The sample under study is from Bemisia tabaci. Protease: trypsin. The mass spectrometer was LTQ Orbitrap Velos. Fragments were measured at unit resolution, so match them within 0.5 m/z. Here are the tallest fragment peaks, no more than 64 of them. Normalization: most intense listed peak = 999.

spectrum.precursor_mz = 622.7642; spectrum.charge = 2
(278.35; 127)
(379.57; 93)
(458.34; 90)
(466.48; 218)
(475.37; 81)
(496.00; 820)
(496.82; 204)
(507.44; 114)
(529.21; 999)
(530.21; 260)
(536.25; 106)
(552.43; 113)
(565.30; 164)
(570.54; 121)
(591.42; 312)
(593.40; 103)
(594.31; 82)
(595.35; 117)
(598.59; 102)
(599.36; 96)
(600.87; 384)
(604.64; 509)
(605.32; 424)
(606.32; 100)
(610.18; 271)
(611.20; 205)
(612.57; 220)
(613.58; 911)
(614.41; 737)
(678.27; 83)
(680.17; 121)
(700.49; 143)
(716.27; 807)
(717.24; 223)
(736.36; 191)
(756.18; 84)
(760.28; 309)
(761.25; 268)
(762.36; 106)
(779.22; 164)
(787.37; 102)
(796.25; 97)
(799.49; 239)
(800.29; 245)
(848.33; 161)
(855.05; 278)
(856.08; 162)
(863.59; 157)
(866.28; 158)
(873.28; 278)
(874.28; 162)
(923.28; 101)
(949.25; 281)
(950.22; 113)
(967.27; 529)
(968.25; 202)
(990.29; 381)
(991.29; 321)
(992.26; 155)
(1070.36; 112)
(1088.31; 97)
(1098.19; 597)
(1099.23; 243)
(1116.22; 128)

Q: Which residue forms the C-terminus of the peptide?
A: K = lysine.

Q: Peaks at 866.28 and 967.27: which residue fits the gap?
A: That is a gap of 100.99, so it matches threonine (T) (residue mass 101.05).

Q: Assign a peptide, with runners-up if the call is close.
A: RWADC(mmts)TSTMK, probability 0.99

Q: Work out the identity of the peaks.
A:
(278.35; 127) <none>
(379.57; 93) <none>
(458.34; 90) <none>
(466.48; 218) <none>
(475.37; 81) <none>
(496.00; 820) <none>
(496.82; 204) <none>
(507.44; 114) <none>
(529.21; 999) <b4>
(530.21; 260) <b4 isotope>
(536.25; 106) <none>
(552.43; 113) <none>
(565.30; 164) <none>
(570.54; 121) <none>
(591.42; 312) <none>
(593.40; 103) <none>
(594.31; 82) <none>
(595.35; 117) <none>
(598.59; 102) <none>
(599.36; 96) <none>
(600.87; 384) <none>
(604.64; 509) <none>
(605.32; 424) <none>
(606.32; 100) <none>
(610.18; 271) <none>
(611.20; 205) <none>
(612.57; 220) <none>
(613.58; 911) <precursor-H2O++>
(614.41; 737) <none>
(678.27; 83) <b5>
(680.17; 121) <none>
(700.49; 143) <none>
(716.27; 807) <y6>
(717.24; 223) <y6 isotope>
(736.36; 191) <none>
(756.18; 84) <none>
(760.28; 309) <none>
(761.25; 268) <none>
(762.36; 106) <none>
(779.22; 164) <b6>
(787.37; 102) <none>
(796.25; 97) <none>
(799.49; 239) <none>
(800.29; 245) <none>
(848.33; 161) <b7-H2O>
(855.05; 278) <none>
(856.08; 162) <none>
(863.59; 157) <none>
(866.28; 158) <b7>
(873.28; 278) <none>
(874.28; 162) <none>
(923.28; 101) <none>
(949.25; 281) <b8-H2O>
(950.22; 113) <b8-H2O isotope>
(967.27; 529) <b8>
(968.25; 202) <b8 isotope>
(990.29; 381) <none>
(991.29; 321) <none>
(992.26; 155) <none>
(1070.36; 112) <y9-H2O or a9>
(1088.31; 97) <y9>
(1098.19; 597) <b9>
(1099.23; 243) <b9 isotope>
(1116.22; 128) <none>

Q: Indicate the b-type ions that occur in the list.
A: b4, b5, b6, b7, b8 and b9.

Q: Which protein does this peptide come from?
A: HMG box domain-containing protein (BEMITA_LOCUS14075, A0A9P0ALQ2), residues 287 to 296.